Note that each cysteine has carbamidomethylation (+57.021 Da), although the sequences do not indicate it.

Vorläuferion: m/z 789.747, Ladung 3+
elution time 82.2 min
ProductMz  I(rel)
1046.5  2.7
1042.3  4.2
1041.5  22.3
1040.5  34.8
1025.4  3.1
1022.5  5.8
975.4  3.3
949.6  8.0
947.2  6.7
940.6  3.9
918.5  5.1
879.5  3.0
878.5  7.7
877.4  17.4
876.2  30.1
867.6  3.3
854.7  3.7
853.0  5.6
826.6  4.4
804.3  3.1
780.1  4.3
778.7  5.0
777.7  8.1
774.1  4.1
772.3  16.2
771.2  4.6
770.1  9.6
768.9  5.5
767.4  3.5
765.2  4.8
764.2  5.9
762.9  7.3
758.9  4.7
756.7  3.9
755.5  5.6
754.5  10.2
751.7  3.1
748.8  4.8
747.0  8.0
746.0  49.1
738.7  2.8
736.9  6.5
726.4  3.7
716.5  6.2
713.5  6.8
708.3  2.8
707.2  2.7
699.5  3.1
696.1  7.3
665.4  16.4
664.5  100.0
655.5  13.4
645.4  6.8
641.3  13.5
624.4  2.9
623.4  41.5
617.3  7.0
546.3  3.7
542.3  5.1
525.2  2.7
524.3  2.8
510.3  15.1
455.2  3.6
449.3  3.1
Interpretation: LGDALFFLYPPSQDSAVQVTAK
Reliability: 99%
Elemental formula: C110H167N25O33
Monoisotopic mass: 2366.2158 Da
Intensity explained: 46%
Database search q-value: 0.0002
Neutral mass: 2366.219 Da
Order not shown by the fragments: L1-L5, F7-L8, P10-S12, D14-A16, Q18-K22
Fragment assignments: y5 546.3 | b6 617.3 | y6 645.4 | y13-H2O++ 655.5 | y13++ 664.5 | y14++ 746.0 | y16++ 876.2 | b8 877.4 | b8 isotope 878.5 | y9 918.5 | y17++ 949.6 | b9 1040.5 | y10 1046.5

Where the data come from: enzyme=trypsin. Frag. method: CID. Fragment tolerance: 0.5 m/z.